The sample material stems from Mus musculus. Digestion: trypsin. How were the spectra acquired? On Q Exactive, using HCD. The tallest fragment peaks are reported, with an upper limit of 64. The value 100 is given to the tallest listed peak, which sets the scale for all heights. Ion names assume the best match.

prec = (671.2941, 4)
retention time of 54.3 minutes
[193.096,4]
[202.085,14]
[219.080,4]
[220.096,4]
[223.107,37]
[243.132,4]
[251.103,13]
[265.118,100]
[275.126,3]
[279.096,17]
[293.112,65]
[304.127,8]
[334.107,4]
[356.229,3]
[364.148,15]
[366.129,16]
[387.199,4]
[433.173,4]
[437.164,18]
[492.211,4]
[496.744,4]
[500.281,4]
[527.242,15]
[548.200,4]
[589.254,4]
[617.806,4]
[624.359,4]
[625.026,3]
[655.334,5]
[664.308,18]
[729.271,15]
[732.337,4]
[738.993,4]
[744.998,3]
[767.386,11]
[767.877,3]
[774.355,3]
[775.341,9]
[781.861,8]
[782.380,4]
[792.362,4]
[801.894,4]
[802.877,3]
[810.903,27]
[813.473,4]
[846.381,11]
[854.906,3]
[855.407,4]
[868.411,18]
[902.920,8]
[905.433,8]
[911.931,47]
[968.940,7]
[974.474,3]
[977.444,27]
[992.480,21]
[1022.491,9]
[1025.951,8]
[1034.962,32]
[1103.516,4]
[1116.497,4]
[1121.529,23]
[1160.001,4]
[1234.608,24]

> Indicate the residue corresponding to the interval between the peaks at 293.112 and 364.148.
The spacing of 71.036 matches alanine (A), whose residue mass is 71.037.

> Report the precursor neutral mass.
The neutral mass is 2681.147 Da, from (m/z − 1.00728) × 4.

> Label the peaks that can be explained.
y4+ at 527.242, y5+ at 664.308, y6+ at 792.362, y7+ at 905.433, y8+ at 992.480, y8++ at 496.744, y9+ at 1121.529, y10+ at 1234.608, y10++ at 617.806, y12++ at 767.386, y13++ at 810.903, y14++ at 868.411, y15++ at 911.931, y16++ at 977.444, y17++ at 1034.962, y18++ at 1116.497, y19++ at 1160.001, b2+ at 293.112, b3+ at 364.148, b6+ at 729.271, y2-H2O+ at 243.132, y6-H2O+ at 774.355, y6-NH3+ at 775.341, y8-H2O+ at 974.474, y9-H2O+ at 1103.516, y13-H2O++ at 801.894, y15-H2O++ at 902.920, y16-NH3++ at 968.940, y17-H2O++ at 1025.951, b4-H2O+ at 433.173, a2+ at 265.118, int. MS at 219.080, int. SY-CO at 223.107, int. SY at 251.103, int. HH at 275.126, int. YD at 279.096, int. DMS at 334.107, int. K[GG]L at 356.229, int. SYD at 366.129, int. SGK[GG] at 387.199, int. ASYD at 437.164, int. SGK[GG]L at 500.281

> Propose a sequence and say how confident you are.
YEASYDMSDSGK[GG]LESLQHHEEL [0.99]

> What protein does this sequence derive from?
ATP-dependent 6-phosphofructokinase, platelet type (Pfkp, Q9WUA3), residues 763 to 784.

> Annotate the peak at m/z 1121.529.
m/z 1121.529 is y9+: the last 9 residues (ESLQHHEEL), charge 1+.